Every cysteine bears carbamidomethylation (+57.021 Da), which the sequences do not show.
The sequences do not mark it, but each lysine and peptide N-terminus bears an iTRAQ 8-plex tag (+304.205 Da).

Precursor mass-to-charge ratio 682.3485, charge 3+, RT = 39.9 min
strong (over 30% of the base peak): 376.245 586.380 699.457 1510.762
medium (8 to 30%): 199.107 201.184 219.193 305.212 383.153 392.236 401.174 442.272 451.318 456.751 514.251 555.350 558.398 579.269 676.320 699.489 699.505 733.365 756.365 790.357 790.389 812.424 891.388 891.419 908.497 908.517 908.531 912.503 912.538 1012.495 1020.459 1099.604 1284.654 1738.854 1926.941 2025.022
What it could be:
#1 HILDEIETGGPAAMMR	99%
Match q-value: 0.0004; Organism: Arachis hypogaea; Precursor neutral mass: 2044.024 Da; Order taken from the database: L3-D4, A12-R16
What each peak is: 579.269 (y5), 676.320 (y6 +P), 790.357 (y8 +GG), 891.419 (y9 +T), 1020.459 (y10 +E), 442.272 (b1 +H), 555.350 (b2 +I), 392.236 (b4++ +LD), 912.503 (b5 +E), 456.751 (b5++), 305.212 (cleaved tag)

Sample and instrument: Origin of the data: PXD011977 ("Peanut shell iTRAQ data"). Sample organism: Arachis hypogaea. Sample details: run type: fraction series; material: shell; extract: high-pH reversed-phase peptide fraction; itraq channels: mixed treatment conditions. For digestion, trypsin was used. MS used: TripleTOF 5600.